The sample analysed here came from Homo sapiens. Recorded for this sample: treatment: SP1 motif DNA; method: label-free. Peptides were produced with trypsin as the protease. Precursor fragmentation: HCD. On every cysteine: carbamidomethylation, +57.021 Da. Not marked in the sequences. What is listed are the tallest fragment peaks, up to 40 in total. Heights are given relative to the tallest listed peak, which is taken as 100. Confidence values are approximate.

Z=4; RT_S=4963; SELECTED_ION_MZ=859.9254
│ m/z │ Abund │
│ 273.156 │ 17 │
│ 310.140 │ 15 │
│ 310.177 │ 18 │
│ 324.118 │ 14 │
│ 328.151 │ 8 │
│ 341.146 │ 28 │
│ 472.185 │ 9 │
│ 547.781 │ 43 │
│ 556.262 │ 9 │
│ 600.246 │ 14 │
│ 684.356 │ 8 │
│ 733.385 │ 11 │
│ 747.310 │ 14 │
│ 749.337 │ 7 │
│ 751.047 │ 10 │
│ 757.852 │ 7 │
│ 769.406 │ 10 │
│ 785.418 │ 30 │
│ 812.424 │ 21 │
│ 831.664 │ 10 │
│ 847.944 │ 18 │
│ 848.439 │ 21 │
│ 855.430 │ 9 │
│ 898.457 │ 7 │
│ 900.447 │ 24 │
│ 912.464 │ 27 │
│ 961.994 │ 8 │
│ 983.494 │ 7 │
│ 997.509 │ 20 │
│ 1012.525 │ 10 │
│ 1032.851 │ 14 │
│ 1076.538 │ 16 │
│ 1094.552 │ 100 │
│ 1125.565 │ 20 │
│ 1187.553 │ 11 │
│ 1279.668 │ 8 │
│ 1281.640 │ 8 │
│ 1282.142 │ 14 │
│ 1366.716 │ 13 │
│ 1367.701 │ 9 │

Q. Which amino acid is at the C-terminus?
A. It is lysine (K).

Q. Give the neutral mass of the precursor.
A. 3435.672 Da, where the mass equals 4 times (m/z − 1.00728).

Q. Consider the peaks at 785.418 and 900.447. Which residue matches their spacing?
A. Observed 115.029, residue mass 115.027, matched to asparagine (N) with deamidation.

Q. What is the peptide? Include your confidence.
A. NPEMQFKPNTPETVEASAVSGKPPN(+0.98)GFSAIYK
Reliability: 0.99

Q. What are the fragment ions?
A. {"310.177": "y2", "785.418": "y7", "900.447": "y8", "997.509": "y9", "1094.552": "y10", "547.781": "y10²⁺", "1279.668": "y12", "733.385": "y14²⁺", "812.424": "y16²⁺", "847.944": "y17²⁺", "912.464": "y18²⁺", "961.994": "y19²⁺", "1012.525": "y20²⁺", "1125.565": "y22²⁺", "1281.640": "y25²⁺", "1032.851": "y29³⁺", "341.146": "b3", "472.185": "b4", "600.246": "b5", "747.310": "b6", "1187.553": "b10", "757.852": "b13²⁺", "1076.538": "y10-H2O", "324.118": "b3-NH3", "749.337": "b13-NH3²⁺", "273.156": "internal-SGK", "310.140": "internal-PPN(+0.98)", "328.151": "internal-TPE", "556.262": "internal-PETVE", "848.439": "y17²⁺ M+1", "1282.142": "y25²⁺ M+1"}